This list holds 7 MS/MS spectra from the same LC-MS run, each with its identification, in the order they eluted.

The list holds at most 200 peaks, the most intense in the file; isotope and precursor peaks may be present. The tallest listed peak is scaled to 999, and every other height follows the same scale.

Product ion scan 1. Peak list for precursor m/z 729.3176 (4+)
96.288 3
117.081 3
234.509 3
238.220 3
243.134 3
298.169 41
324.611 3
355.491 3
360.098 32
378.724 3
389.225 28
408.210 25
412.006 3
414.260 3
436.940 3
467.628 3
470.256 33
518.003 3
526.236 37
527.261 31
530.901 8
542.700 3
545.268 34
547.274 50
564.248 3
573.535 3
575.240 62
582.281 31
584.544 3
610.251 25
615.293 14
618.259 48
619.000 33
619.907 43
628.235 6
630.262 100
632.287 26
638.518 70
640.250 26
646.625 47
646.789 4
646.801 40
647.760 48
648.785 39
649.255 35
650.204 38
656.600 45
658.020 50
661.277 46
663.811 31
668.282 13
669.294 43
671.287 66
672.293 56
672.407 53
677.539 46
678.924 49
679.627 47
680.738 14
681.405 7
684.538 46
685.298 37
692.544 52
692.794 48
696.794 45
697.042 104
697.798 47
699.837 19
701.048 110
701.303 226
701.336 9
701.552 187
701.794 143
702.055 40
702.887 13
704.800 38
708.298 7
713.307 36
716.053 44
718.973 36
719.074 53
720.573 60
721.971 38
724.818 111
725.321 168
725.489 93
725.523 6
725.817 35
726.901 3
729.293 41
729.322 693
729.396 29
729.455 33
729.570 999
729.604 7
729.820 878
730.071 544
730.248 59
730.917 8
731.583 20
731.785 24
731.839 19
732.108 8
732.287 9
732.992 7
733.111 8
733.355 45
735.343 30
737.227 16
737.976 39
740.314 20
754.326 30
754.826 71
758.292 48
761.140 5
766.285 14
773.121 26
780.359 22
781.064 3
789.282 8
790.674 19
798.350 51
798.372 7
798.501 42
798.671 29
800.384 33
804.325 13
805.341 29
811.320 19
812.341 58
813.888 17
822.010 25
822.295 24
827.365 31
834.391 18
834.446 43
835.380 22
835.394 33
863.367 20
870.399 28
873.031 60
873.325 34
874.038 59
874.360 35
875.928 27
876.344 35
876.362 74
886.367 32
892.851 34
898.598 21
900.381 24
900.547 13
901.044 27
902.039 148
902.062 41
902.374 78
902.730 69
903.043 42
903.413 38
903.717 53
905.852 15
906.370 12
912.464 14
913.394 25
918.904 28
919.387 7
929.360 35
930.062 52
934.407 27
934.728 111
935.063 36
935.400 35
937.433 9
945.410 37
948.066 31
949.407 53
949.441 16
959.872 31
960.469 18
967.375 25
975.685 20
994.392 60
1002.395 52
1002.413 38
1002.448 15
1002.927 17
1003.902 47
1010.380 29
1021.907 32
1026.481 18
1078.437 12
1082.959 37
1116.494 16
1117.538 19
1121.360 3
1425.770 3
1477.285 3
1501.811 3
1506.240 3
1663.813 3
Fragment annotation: p++++ 13C = 729.570; p++++ 13C2 = 729.820; p++++ = 729.322; p++++ 13C3 = 730.071; y25++++ 13C = 701.303; y25++++ 13C2 = 701.552; y24+++ = 902.039; p-H2O++++ = 724.818; y25++++ = 701.048; y17+++ = 630.262; y24+++ 13C = 902.374; y16++ = 876.362; y23+++ = 873.031; y9 = 949.407; y21+++ = 798.350; y7 = 733.355; b11++ = 646.801; y18++ = 1002.413; b19-NH3++ = 1082.959; y5 = 545.268; b10++ = 582.281; y22+++ = 827.365; y5-H2O = 527.261; y14++ = 754.326; b16++ = 918.904; y25+++ = 934.407; y4 = 408.210; b7-H2O = 780.359; b21+++ = 790.674; b9 = 1026.481; y8 = 834.391; b7 = 798.372
Peptide matches:
  LPSHSFEIDHEDADKDEDTTSHSSSK: firm
Bonds covered: 17 of 25
Measured neutral mass: 2913.241 Da

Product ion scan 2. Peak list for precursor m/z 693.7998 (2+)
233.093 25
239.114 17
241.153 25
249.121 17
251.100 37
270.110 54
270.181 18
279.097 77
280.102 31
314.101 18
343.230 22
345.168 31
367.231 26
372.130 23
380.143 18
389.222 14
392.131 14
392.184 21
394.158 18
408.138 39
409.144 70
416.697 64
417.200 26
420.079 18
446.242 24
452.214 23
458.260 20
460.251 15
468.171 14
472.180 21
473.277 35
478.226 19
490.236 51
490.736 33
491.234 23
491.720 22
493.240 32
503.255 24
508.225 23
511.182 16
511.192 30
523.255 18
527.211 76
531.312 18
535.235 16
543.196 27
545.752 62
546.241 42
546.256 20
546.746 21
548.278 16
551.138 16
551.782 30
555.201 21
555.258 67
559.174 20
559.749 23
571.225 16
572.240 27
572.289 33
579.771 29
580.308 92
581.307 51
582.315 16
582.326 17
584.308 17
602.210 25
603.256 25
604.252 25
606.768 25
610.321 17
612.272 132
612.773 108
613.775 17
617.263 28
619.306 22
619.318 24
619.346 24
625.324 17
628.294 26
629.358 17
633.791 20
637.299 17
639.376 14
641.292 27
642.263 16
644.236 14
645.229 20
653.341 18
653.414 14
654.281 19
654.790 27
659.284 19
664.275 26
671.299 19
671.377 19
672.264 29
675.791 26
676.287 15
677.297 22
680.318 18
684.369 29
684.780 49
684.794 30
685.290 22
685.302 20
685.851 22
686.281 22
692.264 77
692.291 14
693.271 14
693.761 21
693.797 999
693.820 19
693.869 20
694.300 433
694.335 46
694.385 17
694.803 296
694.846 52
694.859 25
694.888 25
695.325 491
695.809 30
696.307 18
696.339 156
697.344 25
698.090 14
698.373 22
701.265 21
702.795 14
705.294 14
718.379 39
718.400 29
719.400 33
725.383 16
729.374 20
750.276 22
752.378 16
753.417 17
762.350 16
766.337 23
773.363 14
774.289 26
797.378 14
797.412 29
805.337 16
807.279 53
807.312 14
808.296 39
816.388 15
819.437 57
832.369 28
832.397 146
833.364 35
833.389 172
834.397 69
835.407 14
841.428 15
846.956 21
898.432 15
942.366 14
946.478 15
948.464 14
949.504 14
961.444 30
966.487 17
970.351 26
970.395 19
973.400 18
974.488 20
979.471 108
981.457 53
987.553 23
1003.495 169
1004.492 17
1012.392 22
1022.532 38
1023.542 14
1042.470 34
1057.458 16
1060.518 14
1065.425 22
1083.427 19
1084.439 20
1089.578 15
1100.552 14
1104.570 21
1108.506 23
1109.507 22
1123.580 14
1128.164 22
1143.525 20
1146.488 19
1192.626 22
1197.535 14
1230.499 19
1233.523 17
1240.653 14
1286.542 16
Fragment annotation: p++ = 693.797; p++ 13C = 694.300; p++ 13C2 = 694.803; y6 = 832.397; y9++ = 612.272; y7 = 979.471; y9++ 13C = 612.773; y4 = 580.308; b2 = 279.097; a4 = 527.211; y6++ = 416.697; y8-H2O++ = 545.752; b6 = 807.279; y7++ = 490.236; y4 13C = 581.307; y8-NH3++ = 546.241; b3 = 408.138; a2 = 251.100; y7++ 13C = 490.736; b2 13C = 280.102; p-H2O++ = 684.794; y7-H2O = 961.444; y6++ 13C = 417.200; b7 = 970.351; y9-H2O++ = 603.256; y7++ 13C2 = 491.234; y8 = 1108.506; p-H2O++ 13C = 685.290; b8-H2O = 1065.425; y8 13C = 1109.507; b4 = 555.201; y8-NH3++ 13C = 546.746; b8 13C = 1084.439; y8-H2O++ 13C = 546.256; p-H2O++ 13C = 685.302; b8 = 1083.427; a3 = 380.143; y4 13C2 = 582.315; a7 = 942.366
Peptide matches:
  YDEFHDYLER: firm
Bonds covered: 7 of 9
Measured neutral mass: 1385.585 Da

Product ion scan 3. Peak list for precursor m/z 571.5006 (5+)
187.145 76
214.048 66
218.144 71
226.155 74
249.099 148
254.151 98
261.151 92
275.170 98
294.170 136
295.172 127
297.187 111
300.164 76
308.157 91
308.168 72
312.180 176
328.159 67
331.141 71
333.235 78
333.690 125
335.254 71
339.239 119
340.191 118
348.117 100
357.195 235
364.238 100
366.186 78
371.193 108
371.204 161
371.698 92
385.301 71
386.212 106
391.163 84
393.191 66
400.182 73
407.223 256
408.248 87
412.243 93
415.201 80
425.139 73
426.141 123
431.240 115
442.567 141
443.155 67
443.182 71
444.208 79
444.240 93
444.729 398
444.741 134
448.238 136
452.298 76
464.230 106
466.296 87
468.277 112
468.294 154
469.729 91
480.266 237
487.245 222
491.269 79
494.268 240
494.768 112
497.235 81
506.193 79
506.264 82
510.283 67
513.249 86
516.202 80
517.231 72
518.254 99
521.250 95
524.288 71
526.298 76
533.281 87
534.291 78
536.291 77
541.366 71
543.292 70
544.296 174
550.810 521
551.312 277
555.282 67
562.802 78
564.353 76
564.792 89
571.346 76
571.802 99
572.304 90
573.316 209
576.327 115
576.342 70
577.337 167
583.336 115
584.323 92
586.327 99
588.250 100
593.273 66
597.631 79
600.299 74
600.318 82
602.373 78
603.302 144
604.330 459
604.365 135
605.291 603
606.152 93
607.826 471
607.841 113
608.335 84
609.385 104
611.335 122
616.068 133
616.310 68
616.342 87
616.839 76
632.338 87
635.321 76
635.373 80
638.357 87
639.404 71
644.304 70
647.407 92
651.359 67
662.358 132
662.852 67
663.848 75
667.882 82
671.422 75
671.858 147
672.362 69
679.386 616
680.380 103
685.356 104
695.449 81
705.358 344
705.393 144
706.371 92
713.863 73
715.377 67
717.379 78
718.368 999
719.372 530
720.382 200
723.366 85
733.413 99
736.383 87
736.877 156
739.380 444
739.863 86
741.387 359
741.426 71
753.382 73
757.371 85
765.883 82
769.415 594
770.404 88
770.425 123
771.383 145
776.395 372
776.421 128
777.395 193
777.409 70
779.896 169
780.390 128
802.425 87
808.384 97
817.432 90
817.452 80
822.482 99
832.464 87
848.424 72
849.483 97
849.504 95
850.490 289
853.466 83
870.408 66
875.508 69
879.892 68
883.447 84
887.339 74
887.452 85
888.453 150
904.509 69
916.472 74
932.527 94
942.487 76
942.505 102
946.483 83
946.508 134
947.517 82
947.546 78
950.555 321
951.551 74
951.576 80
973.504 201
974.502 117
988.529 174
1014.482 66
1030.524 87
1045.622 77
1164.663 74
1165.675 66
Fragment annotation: y6 = 679.386; b9++ = 550.810; b10++ = 607.826; b5 = 604.330; b7++ = 444.729; b6 = 741.387; y9 = 950.555; b9++ 13C = 551.312; b8++ = 494.268; b4-H2O = 487.245; b13++ = 779.896; b6++ = 371.204; y4 = 468.294; b7 = 888.453; b11++ = 671.858; b13-NH3++ = 771.383; b2 = 294.170; b11+++ = 448.238; y6-NH3 = 662.358; y6++ = 340.191; b8++ 13C = 494.768; b5-H2O = 586.327; y8 = 849.504; y9-H2O = 932.527; y8-NH3 = 832.464; PNHLA internal = 533.281; b12++ = 736.383; b6-H2O = 723.366; b15+++ = 597.631; y10-H2O = 1045.622; b16+++ = 635.321; y9 13C = 951.551; y11 = 1164.663; b11++ 13C = 672.362; y11 13C = 1165.675
Peptide matches:
  RHPNVHFVLNQESMTLTGLPNHLAK: firm
Bonds covered: 16 of 24
Measured neutral mass: 2852.467 Da

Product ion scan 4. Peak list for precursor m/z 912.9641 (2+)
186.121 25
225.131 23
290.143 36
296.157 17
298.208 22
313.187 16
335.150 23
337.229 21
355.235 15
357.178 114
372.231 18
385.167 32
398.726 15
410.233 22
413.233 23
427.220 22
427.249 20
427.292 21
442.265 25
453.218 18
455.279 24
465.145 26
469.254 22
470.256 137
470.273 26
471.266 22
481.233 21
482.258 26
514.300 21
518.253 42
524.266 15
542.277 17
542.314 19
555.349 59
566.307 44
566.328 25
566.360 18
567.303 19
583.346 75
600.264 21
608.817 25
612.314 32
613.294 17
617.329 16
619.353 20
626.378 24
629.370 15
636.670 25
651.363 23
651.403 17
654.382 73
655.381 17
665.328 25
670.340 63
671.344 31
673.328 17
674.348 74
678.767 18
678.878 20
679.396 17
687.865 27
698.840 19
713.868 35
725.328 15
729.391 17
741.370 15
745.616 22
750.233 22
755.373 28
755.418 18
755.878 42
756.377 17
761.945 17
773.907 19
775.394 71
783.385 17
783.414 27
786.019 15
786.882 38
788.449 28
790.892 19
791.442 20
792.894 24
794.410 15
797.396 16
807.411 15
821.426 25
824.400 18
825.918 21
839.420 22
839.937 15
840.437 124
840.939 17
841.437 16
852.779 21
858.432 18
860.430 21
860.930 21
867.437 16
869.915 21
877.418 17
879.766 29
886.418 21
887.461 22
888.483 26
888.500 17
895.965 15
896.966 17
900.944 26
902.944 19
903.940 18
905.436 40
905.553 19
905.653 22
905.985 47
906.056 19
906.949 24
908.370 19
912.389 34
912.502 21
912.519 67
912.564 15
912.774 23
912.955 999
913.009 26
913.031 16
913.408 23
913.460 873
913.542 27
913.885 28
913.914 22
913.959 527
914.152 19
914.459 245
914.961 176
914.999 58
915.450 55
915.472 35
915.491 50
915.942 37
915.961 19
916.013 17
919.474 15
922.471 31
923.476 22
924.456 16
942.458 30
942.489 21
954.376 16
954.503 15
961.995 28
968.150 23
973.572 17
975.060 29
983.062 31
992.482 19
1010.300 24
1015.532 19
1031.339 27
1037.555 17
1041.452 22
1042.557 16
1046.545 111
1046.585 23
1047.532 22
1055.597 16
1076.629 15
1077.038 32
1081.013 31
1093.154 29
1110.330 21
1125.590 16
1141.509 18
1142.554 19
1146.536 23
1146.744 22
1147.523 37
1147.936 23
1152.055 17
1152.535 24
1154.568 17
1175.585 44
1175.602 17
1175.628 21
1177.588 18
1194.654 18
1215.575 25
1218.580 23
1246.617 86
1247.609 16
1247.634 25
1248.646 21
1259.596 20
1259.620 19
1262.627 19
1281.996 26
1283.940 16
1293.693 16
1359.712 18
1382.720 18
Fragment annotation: p++ = 912.955; b5 = 566.307; y12++ 13C = 755.878; y12++ = 755.373; y9 = 1146.536; y14++ = 839.420; b14++ = 825.918; y10 = 1259.596; y13++ = 790.892; b4 = 453.218; y12++ 13C2 = 756.377; b10 = 1154.568; b6 = 679.396; b7 = 794.410
Peptide matches:
  FPAHILDC(cam)LSGIYYR: good
Bonds covered: 9 of 14
Measured neutral mass: 1823.914 Da

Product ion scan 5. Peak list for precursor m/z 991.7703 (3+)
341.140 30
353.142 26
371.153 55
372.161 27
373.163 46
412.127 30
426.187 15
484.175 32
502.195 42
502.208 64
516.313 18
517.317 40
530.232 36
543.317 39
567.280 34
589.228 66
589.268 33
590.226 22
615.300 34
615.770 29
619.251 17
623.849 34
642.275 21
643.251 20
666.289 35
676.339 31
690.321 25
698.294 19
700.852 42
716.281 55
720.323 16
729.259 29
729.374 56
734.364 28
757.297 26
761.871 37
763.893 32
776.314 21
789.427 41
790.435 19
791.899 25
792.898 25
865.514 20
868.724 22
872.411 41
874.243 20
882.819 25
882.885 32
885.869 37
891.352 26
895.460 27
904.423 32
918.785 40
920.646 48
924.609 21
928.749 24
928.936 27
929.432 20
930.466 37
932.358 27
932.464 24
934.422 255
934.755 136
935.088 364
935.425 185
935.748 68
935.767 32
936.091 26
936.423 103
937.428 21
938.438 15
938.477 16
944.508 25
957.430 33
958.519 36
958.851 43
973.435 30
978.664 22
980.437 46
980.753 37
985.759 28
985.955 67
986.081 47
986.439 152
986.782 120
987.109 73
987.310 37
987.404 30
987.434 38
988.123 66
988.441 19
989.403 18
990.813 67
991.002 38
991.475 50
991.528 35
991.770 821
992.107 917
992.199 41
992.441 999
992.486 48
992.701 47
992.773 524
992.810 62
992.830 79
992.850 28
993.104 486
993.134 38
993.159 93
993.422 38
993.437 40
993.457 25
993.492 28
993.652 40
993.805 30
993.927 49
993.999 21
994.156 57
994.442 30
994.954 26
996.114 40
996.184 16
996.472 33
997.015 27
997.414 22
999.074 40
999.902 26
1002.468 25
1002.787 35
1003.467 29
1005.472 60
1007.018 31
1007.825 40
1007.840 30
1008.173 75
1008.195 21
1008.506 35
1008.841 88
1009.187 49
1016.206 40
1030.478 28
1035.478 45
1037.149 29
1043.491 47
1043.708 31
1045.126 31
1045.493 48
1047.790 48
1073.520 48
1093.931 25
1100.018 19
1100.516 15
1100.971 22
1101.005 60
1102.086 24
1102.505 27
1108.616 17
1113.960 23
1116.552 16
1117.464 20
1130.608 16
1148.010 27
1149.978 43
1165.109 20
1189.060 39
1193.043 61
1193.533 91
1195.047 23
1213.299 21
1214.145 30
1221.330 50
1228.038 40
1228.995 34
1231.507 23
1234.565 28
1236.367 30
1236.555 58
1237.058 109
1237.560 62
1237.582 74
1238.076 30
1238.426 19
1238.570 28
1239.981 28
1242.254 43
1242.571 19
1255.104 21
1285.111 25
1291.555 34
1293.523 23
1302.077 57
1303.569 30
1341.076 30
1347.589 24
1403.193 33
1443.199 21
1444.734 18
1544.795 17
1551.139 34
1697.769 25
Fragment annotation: p+++ 13C2 = 992.441; p+++ 13C = 992.107; p+++ = 991.770; p+++ 13C3 = 992.773; y22+++ 13C2 = 935.088; y22+++ = 934.422; y22+++ 13C3 = 935.425; y22+++ 13C = 934.755; y19++ 13C = 1237.058; b6 = 589.228; y19++ 13C2 = 1237.560; y18++ = 1193.043; y19++ = 1236.555; y20++ = 1302.077; b4 = 371.153; b5 = 502.195; y6 = 789.427; y19-NH3++ = 1228.038; b15++ = 885.869; y5 = 676.339; b22-H2O++ = 1341.076; p-H2O+++ = 985.759; y14++ = 928.936; b17++ = 999.902; b7-H2O = 757.297; b4-H2O = 353.142; y12++ = 791.899; b21++ = 1293.523; b11 = 1231.507; b6 13C = 590.226; y14++ 13C = 929.432; b10 = 1117.464; y6 13C = 790.435; y4 = 516.313
Peptide matches:
  GDPTMSWNDINC(cam)EHLNNWIC(cam)QIQK: good
Bonds covered: 13 of 23
Measured neutral mass: 2972.289 Da

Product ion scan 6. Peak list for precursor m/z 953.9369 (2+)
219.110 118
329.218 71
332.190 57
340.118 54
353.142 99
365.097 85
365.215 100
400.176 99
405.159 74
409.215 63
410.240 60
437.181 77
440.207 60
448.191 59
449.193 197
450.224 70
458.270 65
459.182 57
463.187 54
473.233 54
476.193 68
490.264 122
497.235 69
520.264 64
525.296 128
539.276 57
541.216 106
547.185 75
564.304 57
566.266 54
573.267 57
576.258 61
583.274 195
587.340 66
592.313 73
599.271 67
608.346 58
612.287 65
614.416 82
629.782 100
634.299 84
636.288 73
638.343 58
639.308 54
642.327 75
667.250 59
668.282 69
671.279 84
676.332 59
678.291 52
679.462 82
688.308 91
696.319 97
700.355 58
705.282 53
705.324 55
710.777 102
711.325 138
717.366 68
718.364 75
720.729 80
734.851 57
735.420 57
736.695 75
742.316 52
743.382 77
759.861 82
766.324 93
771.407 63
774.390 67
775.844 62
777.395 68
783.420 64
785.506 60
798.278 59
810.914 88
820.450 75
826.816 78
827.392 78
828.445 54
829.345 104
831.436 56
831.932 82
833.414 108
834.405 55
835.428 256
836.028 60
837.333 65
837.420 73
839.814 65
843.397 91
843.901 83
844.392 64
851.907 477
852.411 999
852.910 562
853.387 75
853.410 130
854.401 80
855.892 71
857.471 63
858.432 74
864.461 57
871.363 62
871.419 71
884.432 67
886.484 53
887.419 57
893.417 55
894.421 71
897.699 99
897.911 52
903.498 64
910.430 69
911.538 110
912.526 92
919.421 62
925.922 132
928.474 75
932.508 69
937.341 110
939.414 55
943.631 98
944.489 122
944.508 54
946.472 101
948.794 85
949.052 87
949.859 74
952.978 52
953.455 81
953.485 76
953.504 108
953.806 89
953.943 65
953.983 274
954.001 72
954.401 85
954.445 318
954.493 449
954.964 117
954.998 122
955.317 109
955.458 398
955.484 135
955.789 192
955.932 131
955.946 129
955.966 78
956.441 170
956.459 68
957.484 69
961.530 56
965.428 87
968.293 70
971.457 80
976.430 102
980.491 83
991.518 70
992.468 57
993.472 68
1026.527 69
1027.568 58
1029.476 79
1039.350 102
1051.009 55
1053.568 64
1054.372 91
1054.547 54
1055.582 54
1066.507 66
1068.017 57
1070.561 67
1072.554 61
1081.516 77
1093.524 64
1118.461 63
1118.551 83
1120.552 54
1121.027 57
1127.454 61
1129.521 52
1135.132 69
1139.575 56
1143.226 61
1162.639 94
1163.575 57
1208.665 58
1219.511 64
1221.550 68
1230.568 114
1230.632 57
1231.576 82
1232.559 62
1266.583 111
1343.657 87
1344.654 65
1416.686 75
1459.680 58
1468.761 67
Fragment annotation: y14++ = 851.907; b4 = 449.193; y5 = 583.274; y6 = 711.325; y10 = 1230.568; y14-NH3++ = 843.397; y11 = 1343.657; y14-NH3++ 13C = 843.901; y10 13C = 1231.576; y9 = 1070.561; b7 = 837.333; y11 13C = 1344.654
Peptide matches:
  GM(ox)PFDLC(cam)FLVQSSDFK: good
Bonds covered: 7 of 15
Measured neutral mass: 1905.859 Da

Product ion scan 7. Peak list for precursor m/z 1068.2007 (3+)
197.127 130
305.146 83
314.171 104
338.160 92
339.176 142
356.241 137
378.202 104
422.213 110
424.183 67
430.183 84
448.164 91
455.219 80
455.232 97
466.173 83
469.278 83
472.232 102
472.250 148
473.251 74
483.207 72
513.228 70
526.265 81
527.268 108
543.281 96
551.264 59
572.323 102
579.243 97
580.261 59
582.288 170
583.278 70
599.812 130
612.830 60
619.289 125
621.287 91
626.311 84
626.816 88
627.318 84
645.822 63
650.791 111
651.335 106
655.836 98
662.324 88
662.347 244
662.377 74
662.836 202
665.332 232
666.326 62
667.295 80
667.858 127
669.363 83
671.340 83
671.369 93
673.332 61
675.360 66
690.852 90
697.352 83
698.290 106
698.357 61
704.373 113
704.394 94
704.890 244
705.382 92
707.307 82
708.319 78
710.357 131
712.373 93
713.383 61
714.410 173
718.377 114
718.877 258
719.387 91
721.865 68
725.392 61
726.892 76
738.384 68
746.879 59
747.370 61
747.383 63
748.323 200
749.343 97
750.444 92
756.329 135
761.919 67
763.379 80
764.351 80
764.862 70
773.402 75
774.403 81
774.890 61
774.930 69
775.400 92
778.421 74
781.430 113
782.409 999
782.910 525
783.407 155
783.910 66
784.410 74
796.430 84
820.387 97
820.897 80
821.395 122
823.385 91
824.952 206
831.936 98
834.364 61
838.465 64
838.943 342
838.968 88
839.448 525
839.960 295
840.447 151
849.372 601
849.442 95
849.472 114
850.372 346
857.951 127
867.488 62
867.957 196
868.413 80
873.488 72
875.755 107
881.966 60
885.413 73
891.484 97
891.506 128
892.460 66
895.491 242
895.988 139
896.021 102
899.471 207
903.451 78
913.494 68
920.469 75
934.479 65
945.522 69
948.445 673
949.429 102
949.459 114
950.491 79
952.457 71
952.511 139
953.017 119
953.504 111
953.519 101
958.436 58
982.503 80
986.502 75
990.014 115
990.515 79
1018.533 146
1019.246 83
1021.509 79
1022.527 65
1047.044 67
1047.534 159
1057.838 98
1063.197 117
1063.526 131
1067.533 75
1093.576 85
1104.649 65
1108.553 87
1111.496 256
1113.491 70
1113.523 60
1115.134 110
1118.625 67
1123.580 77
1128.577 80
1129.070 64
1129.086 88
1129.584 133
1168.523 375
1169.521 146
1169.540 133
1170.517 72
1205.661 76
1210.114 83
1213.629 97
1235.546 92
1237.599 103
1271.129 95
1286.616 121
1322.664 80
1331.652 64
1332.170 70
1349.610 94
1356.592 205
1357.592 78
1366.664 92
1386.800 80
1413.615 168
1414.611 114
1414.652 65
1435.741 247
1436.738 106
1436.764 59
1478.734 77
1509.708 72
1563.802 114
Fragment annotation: b16++ = 782.409; y8 = 948.445; y7 = 849.372; b16++ 13C = 782.910; b17++ 13C = 839.448; y10 = 1168.523; y7 13C = 850.372; b17++ = 838.943; y9 = 1111.496; b15 = 1435.741; b18++ = 895.491; b10 = 899.471; y12 = 1356.592; y6 = 748.323; y13 = 1413.615; b16++ 13C2 = 783.407; y4 = 472.250; y10 13C = 1169.521; b18++ 13C = 895.988; b20++ = 952.511; y5 = 619.289; y24-NH3++ = 1286.616; b20++ 13C = 953.017; b15++ = 718.377; y13 13C = 1414.611; b16 = 1563.802; y13-H2O++ = 698.290; b15 13C = 1436.738; b5 = 472.232; b20++ 13C2 = 953.519; y4-NH3 = 455.232; y15++ = 820.387; b6 = 543.281; y13-CH4SO = 1349.610; b13++ 13C = 626.816; b13++ = 626.311; b13++ 13C2 = 627.318; b8-H2O = 697.352; y13++ = 707.307; b14 = 1322.664; y12 13C = 1357.592; b12 = 1123.580; b16-H2O++ = 773.402; b11 = 986.502; y4 13C = 473.251; y10 13C2 = 1170.517; y29++ = 1509.708; b16++ 13C3 = 783.910; b8-H2O 13C = 698.357
Peptide matches:
  LAASEAATAISHQAIQILGGMGYVTEM(ox)PAER: firm
Bonds covered: 21 of 30
Measured neutral mass: 3201.580 Da

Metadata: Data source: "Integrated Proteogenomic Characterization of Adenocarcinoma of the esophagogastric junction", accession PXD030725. Sample origin: Homo sapiens. Sample conditions: material: esophagogastric junction tissue. Proteins were subjected to digestion with trypsin. For these measurements the instrument was autoflex.